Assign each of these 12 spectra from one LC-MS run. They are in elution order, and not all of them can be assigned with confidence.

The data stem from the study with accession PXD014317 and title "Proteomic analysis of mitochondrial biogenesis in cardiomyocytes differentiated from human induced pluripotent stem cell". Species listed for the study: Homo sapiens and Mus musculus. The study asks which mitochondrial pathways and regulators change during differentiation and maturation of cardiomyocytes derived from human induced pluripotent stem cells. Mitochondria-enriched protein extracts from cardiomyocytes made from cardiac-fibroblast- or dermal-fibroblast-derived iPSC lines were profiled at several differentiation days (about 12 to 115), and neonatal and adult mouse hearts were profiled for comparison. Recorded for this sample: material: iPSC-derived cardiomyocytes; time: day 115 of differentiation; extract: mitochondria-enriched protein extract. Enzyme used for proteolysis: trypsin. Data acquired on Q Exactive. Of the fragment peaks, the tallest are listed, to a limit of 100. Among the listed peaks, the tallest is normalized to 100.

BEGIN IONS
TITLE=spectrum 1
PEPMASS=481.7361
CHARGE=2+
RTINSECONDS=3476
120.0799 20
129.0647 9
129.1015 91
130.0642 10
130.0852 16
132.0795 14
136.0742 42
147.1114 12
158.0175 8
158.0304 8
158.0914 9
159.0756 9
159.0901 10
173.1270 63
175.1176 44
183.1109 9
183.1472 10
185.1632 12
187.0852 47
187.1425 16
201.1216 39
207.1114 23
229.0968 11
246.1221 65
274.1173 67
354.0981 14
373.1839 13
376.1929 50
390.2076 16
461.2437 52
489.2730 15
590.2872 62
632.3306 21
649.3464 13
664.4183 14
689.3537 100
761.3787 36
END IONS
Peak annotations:
y7+: 689.3537
b2+: 274.1173
a2+: 246.1221
y6+: 590.2872
y5+: 461.2437
y1+: 175.1176
y4+: 390.2076
b3+: 373.1839
W immonium: 159.0901
SA internal: 159.0756
AG internal: 129.0647
y1-NH3+: 158.0914
Matches: {"SWVEAGSAR": "secure, 99%"}
Mass error: -4.3 ppm
Protein match: Transmembrane protein 41B (TMEM41B, Q5BJD5)
Location: 43-51
Residues whose order the peaks leave open: S1-W2, G6-A8

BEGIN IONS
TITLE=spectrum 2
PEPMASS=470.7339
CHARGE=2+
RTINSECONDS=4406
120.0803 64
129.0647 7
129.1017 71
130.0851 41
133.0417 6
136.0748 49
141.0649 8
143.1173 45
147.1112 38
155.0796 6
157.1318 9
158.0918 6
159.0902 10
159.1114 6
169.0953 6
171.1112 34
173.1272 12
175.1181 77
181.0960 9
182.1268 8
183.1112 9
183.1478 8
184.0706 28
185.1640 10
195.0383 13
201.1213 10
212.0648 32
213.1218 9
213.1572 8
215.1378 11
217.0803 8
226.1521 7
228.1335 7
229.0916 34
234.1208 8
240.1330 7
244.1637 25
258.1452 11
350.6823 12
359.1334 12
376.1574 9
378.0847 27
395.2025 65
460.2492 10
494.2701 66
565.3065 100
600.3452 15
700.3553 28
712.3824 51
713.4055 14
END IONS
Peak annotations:
y5+: 565.3065
y1+: 175.1181
y4+: 494.2701
y3+: 395.2025
F immonium: 120.0803
y6+: 712.3824
Y immonium: 136.0748
AV-CO internal: 143.1173
AV internal: 171.1112
b2+: 229.0916
b2-NH3+: 212.0648
b3-NH3+: 359.1334
b3+: 376.1574
AVG internal: 228.1335
y1-NH3+: 158.0918
Matches: {"NNFAVGYR": "secure, 99%"}
Mass error: -3.2 ppm
Protein match: Non-selective voltage-gated ion channel VDAC2 (VDAC2, P45880)
Location: 178-185
Residues whose order the peaks leave open: G6-Y7

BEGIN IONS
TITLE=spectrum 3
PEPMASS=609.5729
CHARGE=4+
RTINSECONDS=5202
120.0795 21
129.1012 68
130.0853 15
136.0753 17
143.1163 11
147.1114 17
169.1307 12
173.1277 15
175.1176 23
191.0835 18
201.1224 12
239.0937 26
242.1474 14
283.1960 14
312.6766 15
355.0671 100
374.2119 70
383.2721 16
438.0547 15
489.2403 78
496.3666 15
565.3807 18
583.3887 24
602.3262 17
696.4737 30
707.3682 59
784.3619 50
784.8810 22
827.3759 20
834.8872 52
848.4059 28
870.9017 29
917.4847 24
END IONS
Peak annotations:
y4+: 489.2403
y3+: 374.2119
y15++: 834.8872
y14++: 784.3619
b6+: 696.4737
b5+: 583.3887
b17++: 917.4847
y1+: 175.1176
b5-H2O+: 565.3807
y5+: 602.3262
b3+: 383.2721
b4+: 496.3666
IS-CO internal: 173.1277
b5-H2O++: 283.1960
IS internal: 201.1224
Matches: {"RILISLATGHREEGGENLDQAR": "probable, 90%"}
Mass error: -2.1 ppm
Protein match: Annexin A6 (ANXA6, P08133)
Location: 499-520
Residues whose order the peaks leave open: R1-L3, G9-N17, Q20-A21

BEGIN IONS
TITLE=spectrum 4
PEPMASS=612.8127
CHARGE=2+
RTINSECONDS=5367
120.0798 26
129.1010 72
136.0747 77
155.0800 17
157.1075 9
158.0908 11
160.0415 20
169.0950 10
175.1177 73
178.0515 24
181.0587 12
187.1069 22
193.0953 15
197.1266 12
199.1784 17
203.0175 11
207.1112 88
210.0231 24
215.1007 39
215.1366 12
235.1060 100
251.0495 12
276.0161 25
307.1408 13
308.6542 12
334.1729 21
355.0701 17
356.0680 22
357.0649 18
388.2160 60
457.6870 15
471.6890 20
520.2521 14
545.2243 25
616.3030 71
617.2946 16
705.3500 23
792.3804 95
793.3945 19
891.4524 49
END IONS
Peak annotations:
b2+: 235.1060
y8+: 792.3804
a2+: 207.1112
y1+: 175.1177
y6-H2O+: 616.3030
y9+: 891.4524
F immonium: 120.0798
y7+: 705.3500
VS internal: 187.1069
b3+: 334.1729
y6-H2O++: 308.6542
y1-NH3+: 158.0908
VS-H2O internal: 169.0950
y1-H2O+: 157.1075
Matches: {"SFVVSAASATER": "probable, 90%"}
Mass error: -3.1 ppm
Protein match: Pleckstrin homology domain-containing family F member 1 (PLEKHF1, Q96S99)
Location: 108-119
Residues whose order the peaks leave open: S1-F2, A6-E11

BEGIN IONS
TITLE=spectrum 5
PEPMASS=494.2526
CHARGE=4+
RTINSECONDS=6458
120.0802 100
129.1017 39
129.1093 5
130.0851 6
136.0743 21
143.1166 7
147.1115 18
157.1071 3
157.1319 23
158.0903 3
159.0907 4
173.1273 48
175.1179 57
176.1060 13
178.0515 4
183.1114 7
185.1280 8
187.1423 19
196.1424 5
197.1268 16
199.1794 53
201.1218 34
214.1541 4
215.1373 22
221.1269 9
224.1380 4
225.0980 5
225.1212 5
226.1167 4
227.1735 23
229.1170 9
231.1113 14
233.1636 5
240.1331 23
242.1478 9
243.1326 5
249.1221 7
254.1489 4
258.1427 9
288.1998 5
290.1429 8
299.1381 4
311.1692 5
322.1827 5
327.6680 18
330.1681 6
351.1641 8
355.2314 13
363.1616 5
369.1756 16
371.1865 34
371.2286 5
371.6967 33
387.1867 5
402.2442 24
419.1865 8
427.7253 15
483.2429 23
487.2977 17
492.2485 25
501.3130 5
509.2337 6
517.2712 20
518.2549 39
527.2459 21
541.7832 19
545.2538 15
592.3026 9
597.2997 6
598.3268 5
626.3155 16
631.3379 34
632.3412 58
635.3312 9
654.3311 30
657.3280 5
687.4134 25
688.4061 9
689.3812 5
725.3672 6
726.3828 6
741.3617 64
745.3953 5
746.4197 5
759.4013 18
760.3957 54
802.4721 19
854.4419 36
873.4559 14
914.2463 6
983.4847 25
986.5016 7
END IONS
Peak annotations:
F immonium: 120.0802
y6+: 741.3617
y1+: 175.1179
TV-CO internal: 173.1273
y7+: 854.4419
y6++: 371.1865
TV internal: 201.1218
y5+: 654.3311
y8++: 492.2485
y8+: 983.4847
y3+: 402.2442
y8-H2O++: 483.2429
b2-H2O+: 240.1331
EL-CO internal: 215.1373
b5-H2O+: 527.2459
y4+: 517.2712
y9++: 541.7832
y5++: 327.6680
b6-H2O+: 626.3155
b3-H2O+: 369.1756
b5+: 545.2538
y7++: 427.7253
FT-H2O internal: 231.1113
VE internal: 229.1170
b2+: 258.1427
FT-CO internal: 221.1269
y10++: 592.3026
TV-H2O internal: 183.1114
FT internal: 249.1221
EL-H2O internal: 225.1212
y11-NH3++: 657.3280
EL internal: 243.1326
y2+: 288.1998
b3+: 387.1867
SH internal: 225.0980
y1-NH3+: 158.0903
y1-H2O+: 157.1071
Matches: {"EKESAVFTVELSHDNIR": "secure, 99%"}
Mass error: -2.1 ppm
Protein match: Titin (TTN, Q8WZ42)
Location: 12869-12885
Residues whose order the peaks leave open: E1-K2, S4-A5, V6-F7

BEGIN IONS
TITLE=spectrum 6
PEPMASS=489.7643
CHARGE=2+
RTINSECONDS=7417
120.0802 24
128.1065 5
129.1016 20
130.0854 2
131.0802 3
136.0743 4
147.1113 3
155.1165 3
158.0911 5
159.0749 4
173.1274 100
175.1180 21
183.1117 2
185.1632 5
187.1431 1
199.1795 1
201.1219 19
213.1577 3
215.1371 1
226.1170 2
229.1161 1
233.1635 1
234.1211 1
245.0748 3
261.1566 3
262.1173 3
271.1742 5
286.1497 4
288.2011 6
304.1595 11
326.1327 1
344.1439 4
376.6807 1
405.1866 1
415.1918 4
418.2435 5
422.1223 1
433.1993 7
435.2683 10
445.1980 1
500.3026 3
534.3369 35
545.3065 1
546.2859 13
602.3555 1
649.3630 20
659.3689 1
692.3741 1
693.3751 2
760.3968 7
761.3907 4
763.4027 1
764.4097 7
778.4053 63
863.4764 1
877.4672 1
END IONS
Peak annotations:
a2+: 173.1274
y6+: 778.4053
y4+: 534.3369
F immonium: 120.0802
y1+: 175.1180
y5+: 649.3630
b2+: 201.1219
y3+: 435.2683
y6-H2O+: 760.3968
y2+: 288.2011
y2-NH3+: 271.1742
y3-NH3+: 418.2435
y1-NH3+: 158.0911
VED internal: 344.1439
FL internal: 261.1566
ED internal: 245.0748
b2-H2O+: 183.1117
FL-CO internal: 233.1635
VED-H2O internal: 326.1327
y7+: 877.4672
VE internal: 229.1161
Matches: {"TVEDVFLR": "secure, 99%"}
Mass error: -4.2 ppm
Protein match: Small ribosomal subunit protein uS3m (MRPS24, Q96EL2)
Location: 86-93
Residues whose order the peaks leave open: none

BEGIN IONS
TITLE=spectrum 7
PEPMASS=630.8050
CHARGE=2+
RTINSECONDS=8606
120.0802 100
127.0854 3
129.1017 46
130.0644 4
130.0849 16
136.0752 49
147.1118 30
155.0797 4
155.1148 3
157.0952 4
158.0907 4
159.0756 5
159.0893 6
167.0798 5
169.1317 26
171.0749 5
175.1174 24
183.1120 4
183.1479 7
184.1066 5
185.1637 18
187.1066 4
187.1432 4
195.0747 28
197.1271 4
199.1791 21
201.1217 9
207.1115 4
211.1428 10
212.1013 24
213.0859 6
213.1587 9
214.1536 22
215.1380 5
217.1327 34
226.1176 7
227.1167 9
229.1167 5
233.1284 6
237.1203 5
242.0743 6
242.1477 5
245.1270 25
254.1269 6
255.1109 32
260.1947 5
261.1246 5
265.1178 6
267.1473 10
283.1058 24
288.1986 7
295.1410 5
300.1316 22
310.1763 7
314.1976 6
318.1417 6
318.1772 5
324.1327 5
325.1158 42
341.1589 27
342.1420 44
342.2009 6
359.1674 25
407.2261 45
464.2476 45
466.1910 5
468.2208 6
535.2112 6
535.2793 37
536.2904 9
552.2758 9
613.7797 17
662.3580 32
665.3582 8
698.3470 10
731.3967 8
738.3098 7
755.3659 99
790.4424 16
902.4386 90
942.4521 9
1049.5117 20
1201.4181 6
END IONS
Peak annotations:
F immonium: 120.0802
y7+: 755.3659
y8+: 902.4386
Y immonium: 136.0752
y1-H2O+: 129.1017
y4+: 464.2476
y3+: 407.2261
b3-NH3+: 342.1420
y5+: 535.2793
PF-CO internal: 217.1327
y1+: 147.1118
b2-NH3+: 195.0747
b3-H2O+: 341.1589
b3+: 359.1674
PF internal: 245.1270
b2+: 212.1013
y9+: 1049.5117
y1-NH3+: 130.0849
FF-CO internal: 267.1473
y6+: 698.3470
AGP internal: 226.1176
y2+: 310.1763
GPY internal: 318.1417
FF internal: 295.1410
a2+: 184.1066
GP internal: 155.0797
GP-CO internal: 127.0854
Matches: {"NPFFGYAGPYK": "secure, 99%"}
Mass error: -1.6 ppm
Protein match: Long-chain fatty acid transport protein 6 (SLC27A6, Q9Y2P4)
Location: 432-442
Residues whose order the peaks leave open: N1-P2

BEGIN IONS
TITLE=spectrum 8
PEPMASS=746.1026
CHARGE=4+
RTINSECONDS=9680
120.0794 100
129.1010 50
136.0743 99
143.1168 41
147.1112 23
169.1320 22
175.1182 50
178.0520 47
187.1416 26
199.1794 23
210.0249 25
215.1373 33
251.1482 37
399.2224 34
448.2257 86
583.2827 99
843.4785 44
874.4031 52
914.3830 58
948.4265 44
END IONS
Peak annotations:
Y immonium: 136.0743
y5+: 583.2827
y8+: 914.3830
b8+: 874.4031
y1+: 175.1182
y16++: 948.4265
b2+: 251.1482
LT internal: 215.1373
LT-CO internal: 187.1416
Matches: {"IHYTNTSGVLTLEILDC(+57.02)HTDDSGTYR": "uncertain, 60%", "something unlisted": "uncertain, 40%"}

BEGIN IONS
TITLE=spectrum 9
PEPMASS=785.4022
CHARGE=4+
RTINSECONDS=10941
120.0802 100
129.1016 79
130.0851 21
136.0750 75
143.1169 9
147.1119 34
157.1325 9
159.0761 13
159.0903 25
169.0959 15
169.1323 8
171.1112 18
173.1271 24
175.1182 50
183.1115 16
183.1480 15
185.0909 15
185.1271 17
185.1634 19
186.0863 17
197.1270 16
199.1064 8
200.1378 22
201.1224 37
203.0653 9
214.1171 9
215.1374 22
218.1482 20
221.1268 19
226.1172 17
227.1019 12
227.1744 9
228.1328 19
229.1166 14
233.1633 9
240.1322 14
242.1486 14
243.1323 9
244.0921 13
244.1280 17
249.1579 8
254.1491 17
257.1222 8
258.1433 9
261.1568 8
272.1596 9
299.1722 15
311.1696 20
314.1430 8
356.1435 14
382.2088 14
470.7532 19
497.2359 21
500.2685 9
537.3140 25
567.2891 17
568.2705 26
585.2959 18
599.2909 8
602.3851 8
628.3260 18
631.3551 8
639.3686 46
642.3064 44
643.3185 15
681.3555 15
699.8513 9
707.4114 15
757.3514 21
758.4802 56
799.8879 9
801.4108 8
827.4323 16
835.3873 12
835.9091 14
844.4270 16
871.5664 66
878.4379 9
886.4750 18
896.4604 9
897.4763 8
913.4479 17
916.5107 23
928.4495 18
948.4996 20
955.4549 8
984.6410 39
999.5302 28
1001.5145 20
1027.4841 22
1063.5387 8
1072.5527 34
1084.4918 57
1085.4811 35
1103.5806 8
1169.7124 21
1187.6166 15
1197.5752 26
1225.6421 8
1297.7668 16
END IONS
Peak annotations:
y11+: 1084.4918
y1+: 175.1182
y5+: 642.3064
b10+: 1072.5527
y12+: 1197.5752
y4-NH3+: 568.2705
y10+: 1027.4841
y6+: 757.3514
b9+: 1001.5145
b8+: 886.4750
y4+: 585.2959
b2+: 203.0653
y16++: 799.8879
y12++: 599.2909
Matches: {"SDITKLEVDAIVNAANSSLLGGGGVDGC(+57.02)IHR": "probable, 90%"}
Mass error: +0.7 ppm
Protein match: ADP-ribose glycohydrolase MACROD1 (MACROD1, Q9BQ69)
Location: 159-189
Residues whose order the peaks leave open: S1-D2, I3-V8, I11-A15, N16-L19, G22-V25, C28-H30

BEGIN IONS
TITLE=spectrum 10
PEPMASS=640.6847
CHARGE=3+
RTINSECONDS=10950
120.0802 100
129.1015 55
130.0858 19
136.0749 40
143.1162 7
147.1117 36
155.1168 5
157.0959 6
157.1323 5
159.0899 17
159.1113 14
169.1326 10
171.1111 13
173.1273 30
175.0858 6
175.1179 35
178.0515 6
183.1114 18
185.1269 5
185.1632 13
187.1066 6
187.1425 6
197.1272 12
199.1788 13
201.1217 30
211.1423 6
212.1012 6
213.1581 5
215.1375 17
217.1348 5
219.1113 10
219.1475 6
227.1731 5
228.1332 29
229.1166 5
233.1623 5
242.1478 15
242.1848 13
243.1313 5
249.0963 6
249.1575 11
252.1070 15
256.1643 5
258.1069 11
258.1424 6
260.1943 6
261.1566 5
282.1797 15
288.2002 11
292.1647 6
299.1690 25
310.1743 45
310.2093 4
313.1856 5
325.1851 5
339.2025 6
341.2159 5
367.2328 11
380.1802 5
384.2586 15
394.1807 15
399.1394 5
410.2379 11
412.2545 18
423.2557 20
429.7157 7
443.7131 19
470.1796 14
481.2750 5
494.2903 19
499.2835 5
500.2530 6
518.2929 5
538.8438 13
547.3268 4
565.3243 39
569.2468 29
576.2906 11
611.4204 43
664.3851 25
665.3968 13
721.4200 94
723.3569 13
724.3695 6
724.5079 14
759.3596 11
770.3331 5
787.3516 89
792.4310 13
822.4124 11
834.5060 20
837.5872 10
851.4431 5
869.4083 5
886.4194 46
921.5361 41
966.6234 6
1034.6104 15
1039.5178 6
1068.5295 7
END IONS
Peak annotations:
F immonium: 120.0802
y7+: 721.4200
b7+: 787.3516
y1-H2O+: 129.1015
b8+: 886.4194
y2+: 310.1743
y9+: 921.5361
Y immonium: 136.0749
y5+: 565.3243
y1+: 147.1117
LS-CO internal: 173.1273
LS internal: 201.1217
GVA internal: 228.1332
b5+: 569.2468
GVAA internal: 299.1690
y3+: 423.2557
y8+: 834.5060
y4+: 494.2903
b8++: 443.7131
y1-NH3+: 130.0858
LS-H2O internal: 183.1114
b2+: 252.1070
AVA internal: 242.1478
b7++: 394.1807
y10+: 1034.6104
b4+: 470.1796
b7-CH4SO+: 723.3569
AV internal: 171.1111
VL-CO internal: 185.1632
a7+: 759.3596
AF internal: 219.1113
AV-CO internal: 143.1162
b10-H2O+: 1068.5295
SLG internal: 258.1424
GV internal: 157.0959
b9++: 500.2530
y2-H2O+: 292.1647
AAL internal: 256.1643
AL internal: 185.1269
LGVA internal: 341.2159
AL-CO internal: 157.1323
VL internal: 213.1581
b3+: 399.1394
b7-NH3+: 770.3331
Matches: {"NHM(+15.99)AVAFVLSLGVAALYK": "secure, 99%"}
Mass error: -0.8 ppm
Protein match: Cytochrome c oxidase subunit 6C (COX6C, P09669)
Location: 21-38
Residues whose order the peaks leave open: N1-H2, A6-F7, G12-V13

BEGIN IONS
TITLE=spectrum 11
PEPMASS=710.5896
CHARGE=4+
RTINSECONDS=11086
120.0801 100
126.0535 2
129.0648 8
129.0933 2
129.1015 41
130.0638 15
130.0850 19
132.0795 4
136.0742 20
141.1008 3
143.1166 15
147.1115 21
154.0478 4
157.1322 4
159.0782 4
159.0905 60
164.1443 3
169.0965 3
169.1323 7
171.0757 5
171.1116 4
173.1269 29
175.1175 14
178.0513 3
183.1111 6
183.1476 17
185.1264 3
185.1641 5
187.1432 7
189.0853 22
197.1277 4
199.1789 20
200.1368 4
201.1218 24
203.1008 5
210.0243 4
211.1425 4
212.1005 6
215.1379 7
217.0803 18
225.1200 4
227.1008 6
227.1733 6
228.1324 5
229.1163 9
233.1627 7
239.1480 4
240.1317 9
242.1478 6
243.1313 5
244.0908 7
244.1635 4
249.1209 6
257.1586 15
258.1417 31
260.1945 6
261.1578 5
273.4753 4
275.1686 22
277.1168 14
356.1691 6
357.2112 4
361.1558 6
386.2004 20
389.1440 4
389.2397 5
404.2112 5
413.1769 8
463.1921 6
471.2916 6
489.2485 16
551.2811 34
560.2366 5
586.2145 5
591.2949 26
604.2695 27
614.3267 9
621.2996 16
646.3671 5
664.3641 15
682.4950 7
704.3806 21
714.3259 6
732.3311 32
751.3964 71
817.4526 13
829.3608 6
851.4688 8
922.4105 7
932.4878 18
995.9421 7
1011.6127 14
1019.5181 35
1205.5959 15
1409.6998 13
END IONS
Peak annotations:
F immonium: 120.0801
y6+: 751.3964
W immonium: 159.0905
y1-H2O+: 129.1015
y4+: 551.2811
b6+: 732.3311
y2-NH3+: 258.1417
SL-CO internal: 173.1269
b5+: 604.2695
SL internal: 201.1218
y2+: 275.1686
y1+: 147.1115
y3-H2O+: 386.2004
y1-NH3+: 130.0850
b4+: 489.2485
y5+: 664.3641
y2-H2O+: 257.1586
FE internal: 277.1168
y11+: 1409.6998
LD internal: 229.1163
PEW internal: 413.1769
DQ internal: 244.0908
LF-CO internal: 233.1627
b6-H2O+: 714.3259
PE internal: 227.1008
QL internal: 242.1478
EWF internal: 463.1921
FE-CO internal: 249.1209
AFH internal: 356.1691
SL-H2O internal: 183.1111
LF internal: 261.1578
y3+: 404.2112
Matches: {"KC(+57.02)SLDQLDDAFHPEWFVSLFEQK": "probable, 90%"}
Mass error: -1.1 ppm
Protein match: Dysferlin (DYSF, O75923)
Location: 1941-1963
Residues whose order the peaks leave open: K1-L4, L7-H12, P13-V17

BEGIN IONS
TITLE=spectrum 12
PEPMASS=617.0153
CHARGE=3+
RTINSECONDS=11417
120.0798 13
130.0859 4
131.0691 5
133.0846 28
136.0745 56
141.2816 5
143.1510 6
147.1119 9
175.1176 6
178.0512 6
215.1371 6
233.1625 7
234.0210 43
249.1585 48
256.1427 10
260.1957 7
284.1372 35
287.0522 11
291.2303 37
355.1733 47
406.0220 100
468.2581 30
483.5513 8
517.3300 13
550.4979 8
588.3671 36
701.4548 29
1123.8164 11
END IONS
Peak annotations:
Y immonium: 136.0745
a2+: 249.1585
PWA internal: 355.1733
y6+: 588.3671
y9++: 468.2581
y7+: 701.4548
y5+: 517.3300
y1+: 147.1119
y2+: 260.1957
y1-NH3+: 130.0859
Matches: {"YLPWALVASM(+15.99)LAGSLLK": "probable, 90%"}
Mass error: +1.2 ppm
Protein match: Acyl-coenzyme A diphosphatase FITM2 (FITM2, Q8N6M3)
Location: 23-39
Residues whose order the peaks leave open: Y1-A8, S9-M10, G13-L15